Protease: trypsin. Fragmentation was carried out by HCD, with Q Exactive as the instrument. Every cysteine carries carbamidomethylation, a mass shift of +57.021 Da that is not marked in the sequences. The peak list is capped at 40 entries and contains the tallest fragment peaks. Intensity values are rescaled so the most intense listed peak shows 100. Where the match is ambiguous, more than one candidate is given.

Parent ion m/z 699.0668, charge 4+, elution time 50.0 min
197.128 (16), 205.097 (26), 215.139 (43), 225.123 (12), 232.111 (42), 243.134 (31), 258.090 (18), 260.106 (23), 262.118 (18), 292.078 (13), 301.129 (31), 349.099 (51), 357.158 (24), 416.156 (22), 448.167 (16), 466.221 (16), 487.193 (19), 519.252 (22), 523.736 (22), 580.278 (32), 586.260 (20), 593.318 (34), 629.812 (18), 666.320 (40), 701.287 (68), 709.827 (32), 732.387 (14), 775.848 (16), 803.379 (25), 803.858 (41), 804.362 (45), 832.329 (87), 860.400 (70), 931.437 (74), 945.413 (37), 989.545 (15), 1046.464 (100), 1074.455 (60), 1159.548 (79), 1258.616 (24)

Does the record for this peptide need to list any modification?
The answer is no.

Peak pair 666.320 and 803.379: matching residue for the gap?
The distance between the peaks is 137.059, which fits the residue mass of histidine (H), 137.059.

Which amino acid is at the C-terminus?
Arginine, R.

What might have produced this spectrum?
#1 YHDAVDMLEIGMCVIDAGHFNTER (prob. 99%)

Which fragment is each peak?
  215.14 int. LE-CO
  225.12 int. LE-H2O
  232.11 int. CV-CO
  243.13 int. LE
  260.11 int. CV
  262.12 int. FN
  292.08 int. MC
  301.13 b2
  349.10 int. GMC
  416.16 b3
  448.17 int. GMCV
  466.22 y8(2+)
  487.19 b4
  519.25 y4
  523.74 y9(2+)
  580.28 y10(2+)
  586.26 b5
  629.81 y11(2+)
  666.32 y5
  701.29 b6
  709.83 y12(2+)
  803.38 y6
  803.86 y14(2+)
  804.36 y14(2+) M+1
  832.33 b7
  860.40 y7
  931.44 y8
  945.41 b8
  1046.46 y9
  1074.46 b9
  1159.55 y10
  1258.62 y11

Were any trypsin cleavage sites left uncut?
Missed sites: 0.

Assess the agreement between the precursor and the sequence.
Referenced to the computed m/z of 699.0662, the error is +0.9 ppm.

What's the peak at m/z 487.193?
At m/z 487.193: b4, corresponding to the first 4 residues (YHDA), charge 1+.

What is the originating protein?
GTP cyclohydrolase 1 type 2 homolog (Cthe_0892, A3DDU7, Acetivibrio thermocellus), residues 313 to 336.